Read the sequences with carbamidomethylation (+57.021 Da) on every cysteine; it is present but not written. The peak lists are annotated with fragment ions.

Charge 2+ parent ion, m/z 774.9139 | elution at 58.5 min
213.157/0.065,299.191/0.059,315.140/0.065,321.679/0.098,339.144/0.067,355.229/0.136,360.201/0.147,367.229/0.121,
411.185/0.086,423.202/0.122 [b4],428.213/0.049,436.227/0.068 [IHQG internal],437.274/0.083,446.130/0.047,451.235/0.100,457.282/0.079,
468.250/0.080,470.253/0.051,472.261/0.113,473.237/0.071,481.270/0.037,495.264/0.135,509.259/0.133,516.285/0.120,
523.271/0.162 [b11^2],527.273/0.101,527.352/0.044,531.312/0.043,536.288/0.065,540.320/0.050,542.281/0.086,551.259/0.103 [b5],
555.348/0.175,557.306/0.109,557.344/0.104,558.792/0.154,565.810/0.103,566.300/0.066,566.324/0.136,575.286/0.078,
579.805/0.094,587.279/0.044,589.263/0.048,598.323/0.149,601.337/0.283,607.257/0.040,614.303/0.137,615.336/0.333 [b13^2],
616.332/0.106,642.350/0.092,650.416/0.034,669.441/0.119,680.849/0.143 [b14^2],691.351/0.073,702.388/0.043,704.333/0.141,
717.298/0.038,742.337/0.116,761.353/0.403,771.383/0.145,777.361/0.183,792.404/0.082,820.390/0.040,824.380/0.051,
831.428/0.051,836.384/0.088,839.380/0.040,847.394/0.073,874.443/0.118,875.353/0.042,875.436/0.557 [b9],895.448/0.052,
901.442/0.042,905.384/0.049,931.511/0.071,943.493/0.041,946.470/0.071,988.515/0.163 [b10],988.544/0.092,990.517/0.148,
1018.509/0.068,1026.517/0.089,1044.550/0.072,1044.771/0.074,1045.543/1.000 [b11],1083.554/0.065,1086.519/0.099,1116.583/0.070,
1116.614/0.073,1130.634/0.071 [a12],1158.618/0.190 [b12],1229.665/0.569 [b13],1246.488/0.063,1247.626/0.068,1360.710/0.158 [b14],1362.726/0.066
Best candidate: GDIHQGPAVLGLAMVA [low, 50%]; alternatively GDIHQGPAVIGLAMVA [low, 50%]
The sequence fits with Ile and with Leu.

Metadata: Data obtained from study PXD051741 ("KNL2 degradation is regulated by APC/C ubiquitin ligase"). The sample was obtained from Arabidopsis thaliana. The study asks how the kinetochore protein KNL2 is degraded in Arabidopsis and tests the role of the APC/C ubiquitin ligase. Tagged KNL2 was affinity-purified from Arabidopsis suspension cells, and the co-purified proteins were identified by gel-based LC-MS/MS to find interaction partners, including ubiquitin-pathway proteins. Conditions of this sample: extract: IgG bead affinity purification, in-gel tryptic digest. Enzyme used for proteolysis: trypsin. Spectra were acquired on maXis.